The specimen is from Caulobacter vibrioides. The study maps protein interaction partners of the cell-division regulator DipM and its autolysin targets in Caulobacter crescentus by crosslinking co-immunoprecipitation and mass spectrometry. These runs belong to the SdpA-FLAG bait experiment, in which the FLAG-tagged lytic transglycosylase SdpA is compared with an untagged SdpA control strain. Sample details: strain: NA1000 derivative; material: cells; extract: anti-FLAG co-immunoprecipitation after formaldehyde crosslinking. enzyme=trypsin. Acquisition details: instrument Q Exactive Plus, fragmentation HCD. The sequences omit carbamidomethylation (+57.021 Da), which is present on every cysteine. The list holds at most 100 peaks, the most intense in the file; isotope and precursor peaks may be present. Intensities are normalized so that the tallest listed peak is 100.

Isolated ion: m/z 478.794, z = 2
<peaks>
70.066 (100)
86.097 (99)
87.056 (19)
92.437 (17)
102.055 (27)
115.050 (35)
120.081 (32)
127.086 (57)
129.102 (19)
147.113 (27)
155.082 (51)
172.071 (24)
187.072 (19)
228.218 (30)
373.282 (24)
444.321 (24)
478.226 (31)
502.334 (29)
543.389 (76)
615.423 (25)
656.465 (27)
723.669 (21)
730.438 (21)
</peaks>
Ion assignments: 147.11 y1, 373.28 y3, 444.32 y4, 543.39 y5, 656.47 y6, 115.05 b2, 172.07 b3, 129.10 y1-H2O, 87.06 a2, 187.07 internal-GE, 86.10 imm. L/I, 102.06 imm. E
Leading candidate: GGGEIVALLK
Confidence: 99%
Could also be: -
Elemental formula: C43H77N11O13
Calculated monoisotopic mass: 955.5702 Da
Matched intensity: 50%
Cleavages seen: 7 of 9
Organism: Caulobacter vibrioides
Measured neutral mass: 955.573 Da